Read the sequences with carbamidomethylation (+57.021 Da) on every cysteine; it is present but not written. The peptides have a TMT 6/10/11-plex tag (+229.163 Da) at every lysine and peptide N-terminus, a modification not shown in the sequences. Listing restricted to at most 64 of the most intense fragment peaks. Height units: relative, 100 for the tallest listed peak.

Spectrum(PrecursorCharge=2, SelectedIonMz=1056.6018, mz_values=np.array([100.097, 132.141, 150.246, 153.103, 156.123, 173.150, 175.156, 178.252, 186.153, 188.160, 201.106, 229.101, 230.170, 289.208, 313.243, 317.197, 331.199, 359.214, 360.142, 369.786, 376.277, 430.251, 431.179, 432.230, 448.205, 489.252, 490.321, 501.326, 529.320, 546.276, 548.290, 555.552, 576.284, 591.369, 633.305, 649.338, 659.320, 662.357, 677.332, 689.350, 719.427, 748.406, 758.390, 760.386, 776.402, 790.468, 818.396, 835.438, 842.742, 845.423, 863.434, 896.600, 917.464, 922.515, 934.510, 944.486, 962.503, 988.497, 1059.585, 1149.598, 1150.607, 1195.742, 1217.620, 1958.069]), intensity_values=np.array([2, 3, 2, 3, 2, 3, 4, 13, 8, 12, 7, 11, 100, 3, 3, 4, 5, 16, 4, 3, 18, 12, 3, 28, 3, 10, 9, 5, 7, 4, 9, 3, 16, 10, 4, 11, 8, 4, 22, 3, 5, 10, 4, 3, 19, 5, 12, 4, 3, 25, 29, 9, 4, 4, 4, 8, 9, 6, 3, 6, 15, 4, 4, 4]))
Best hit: EAVCEVALDYKK - 0.99
PTMs: only the fixed ones | Bond coverage: 9 of 11 | Protein's organism: Homo sapiens | Residues the ladder does not order: L8-D9, Y10-K11
Matched peaks: 230.17 whole tag, 359.21 b1, 376.28 y1, 430.25 b2, 501.33 a3, 529.32 b3, 689.35 b4, 818.40 b5, 896.60 y3, 917.46 b6, 988.50 b7, 1195.74 y6

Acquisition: The specimen is from Homo sapiens. The study measures time-resolved protein secretion of the hepatocyte cell lines HepG2 and HepaRG after acute-phase stimulation with IL1b or IL6, using short serum-free collection windows over several days. It also tests ADAM and matrix metalloprotease inhibitors, such as TAPI-0, for their effect on cell surface shedding. Samples were multiplexed with TMT labels. The sample: material: secretome (cell culture supernatant). Protease: trypsin. The instrument in this experiment was Q Exactive.